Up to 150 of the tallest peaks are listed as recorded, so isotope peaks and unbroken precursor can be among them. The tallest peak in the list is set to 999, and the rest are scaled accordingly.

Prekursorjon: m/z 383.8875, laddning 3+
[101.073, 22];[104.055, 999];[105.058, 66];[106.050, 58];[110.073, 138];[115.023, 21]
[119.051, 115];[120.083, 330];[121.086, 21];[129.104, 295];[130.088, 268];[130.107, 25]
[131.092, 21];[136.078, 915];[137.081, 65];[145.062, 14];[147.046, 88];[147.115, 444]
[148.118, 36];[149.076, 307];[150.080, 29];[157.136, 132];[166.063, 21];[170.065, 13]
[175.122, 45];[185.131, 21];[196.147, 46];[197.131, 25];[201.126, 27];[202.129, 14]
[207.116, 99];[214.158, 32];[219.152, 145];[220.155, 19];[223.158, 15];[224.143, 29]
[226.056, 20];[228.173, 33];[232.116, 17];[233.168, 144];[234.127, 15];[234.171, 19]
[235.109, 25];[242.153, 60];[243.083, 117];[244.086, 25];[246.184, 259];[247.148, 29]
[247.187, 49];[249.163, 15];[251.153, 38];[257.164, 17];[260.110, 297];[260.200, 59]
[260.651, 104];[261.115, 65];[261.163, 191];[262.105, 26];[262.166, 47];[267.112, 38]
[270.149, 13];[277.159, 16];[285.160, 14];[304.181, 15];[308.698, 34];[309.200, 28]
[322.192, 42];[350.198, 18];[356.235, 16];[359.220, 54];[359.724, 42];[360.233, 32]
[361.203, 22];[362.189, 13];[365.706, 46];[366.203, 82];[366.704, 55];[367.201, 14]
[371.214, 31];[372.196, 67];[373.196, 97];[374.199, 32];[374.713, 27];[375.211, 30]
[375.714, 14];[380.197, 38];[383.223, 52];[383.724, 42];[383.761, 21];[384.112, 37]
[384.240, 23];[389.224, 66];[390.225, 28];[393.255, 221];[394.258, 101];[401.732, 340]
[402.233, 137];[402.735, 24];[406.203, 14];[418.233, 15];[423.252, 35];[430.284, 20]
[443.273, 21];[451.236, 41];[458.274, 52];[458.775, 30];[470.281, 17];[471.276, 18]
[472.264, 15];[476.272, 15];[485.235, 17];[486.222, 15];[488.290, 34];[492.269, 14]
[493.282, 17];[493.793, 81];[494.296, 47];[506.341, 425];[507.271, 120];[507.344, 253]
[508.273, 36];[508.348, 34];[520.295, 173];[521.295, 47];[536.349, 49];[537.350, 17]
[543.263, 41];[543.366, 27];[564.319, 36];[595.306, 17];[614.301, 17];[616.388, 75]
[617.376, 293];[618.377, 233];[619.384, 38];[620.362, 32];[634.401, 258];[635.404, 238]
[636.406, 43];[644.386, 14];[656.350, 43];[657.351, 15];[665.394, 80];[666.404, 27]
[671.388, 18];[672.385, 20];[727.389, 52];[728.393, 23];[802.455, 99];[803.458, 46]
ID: YAIHELYLK
Confidence: almost certain, 99%
Calculated monoisotopic mass: 1148.6230 Da | Backbone bonds with an ion: 8 of 8 | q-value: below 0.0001 | Order not shown by the fragments: none
Explained peaks:
* 110.073 = imm. H
* 129.104 = y1-H2O
* 130.088 = y1-NH3
* 130.107 = y1-H2O M+1
* 131.092 = y1-NH3 M+1
* 136.078 = imm. Y
* 137.081 = imm. Y M+1
* 147.115 = y1
* 148.118 = y1 M+1
* 207.116 = a2
* 234.127 = b4-H2O²⁺
* 235.109 = b2
* 260.200 = y2
* 322.192 = internal AIH
* 362.189 = internal IHE-H2O
* 380.197 = internal IHE
* 401.732 = y6²⁺
* 402.233 = y6²⁺ M+1
* 402.735 = y6²⁺ M+2
* 406.203 = internal ELY
* 451.236 = internal AIHE
* 458.274 = y7²⁺
* 458.775 = y7²⁺ M+1
* 493.282 = internal IHEL
* 493.793 = y8²⁺
* 494.296 = y8²⁺ M+1
* 536.349 = y4
* 537.350 = y4 M+1
* 543.263 = internal HELY
* 614.301 = b5
* 665.394 = y5
* 727.389 = b6
* 728.393 = b6 M+1
* 802.455 = y6
* 803.458 = y6 M+1

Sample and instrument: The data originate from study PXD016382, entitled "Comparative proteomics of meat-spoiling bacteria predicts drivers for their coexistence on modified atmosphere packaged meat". The enzyme used for digestion was trypsin. Which instrument and fragmentation? Q Exactive HF-X and HCD.